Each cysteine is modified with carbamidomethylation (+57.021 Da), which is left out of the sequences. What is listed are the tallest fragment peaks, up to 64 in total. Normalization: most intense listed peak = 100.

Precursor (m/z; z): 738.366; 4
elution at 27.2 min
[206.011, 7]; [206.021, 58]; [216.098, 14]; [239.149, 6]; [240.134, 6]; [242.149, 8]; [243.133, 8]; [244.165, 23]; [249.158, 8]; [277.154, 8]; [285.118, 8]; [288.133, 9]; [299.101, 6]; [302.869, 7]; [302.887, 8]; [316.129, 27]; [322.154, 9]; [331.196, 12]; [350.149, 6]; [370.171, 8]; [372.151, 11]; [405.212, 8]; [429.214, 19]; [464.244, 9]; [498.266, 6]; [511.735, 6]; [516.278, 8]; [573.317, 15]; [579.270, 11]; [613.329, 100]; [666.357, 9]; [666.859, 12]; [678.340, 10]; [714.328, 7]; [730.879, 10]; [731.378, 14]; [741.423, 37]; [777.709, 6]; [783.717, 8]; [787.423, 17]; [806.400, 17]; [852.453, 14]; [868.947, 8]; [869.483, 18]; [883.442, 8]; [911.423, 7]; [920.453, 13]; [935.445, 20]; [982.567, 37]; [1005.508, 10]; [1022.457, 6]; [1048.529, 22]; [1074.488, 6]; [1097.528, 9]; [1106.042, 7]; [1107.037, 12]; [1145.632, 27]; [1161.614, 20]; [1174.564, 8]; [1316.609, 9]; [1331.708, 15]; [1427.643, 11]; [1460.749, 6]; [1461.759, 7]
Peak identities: 244.165 y2 +PK, 331.196 y3 +S, 516.278 y5 +GQ, 613.329 y6 +P, 741.423 y7 +K, 869.483 y8 +Q, 982.567 y9 +L, 883.442 y23+++, 935.445 b25+++, 498.266 y5-H2O, 852.453 y8-NH3, 285.118 b3-H2O, 372.151 b4-H2O, 370.171 internal-PGQS
Peptide call: SSQSVVHSNGNTYLEW(+31.99)FLQKPGQSPK
How sure: 25%

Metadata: In terms of species, the sample is from Mus musculus. Conditions of this sample: treatment: IgG control pull-down. Digested with trypsin. Precursors were fragmented using HCD; instrument: Q Exactive.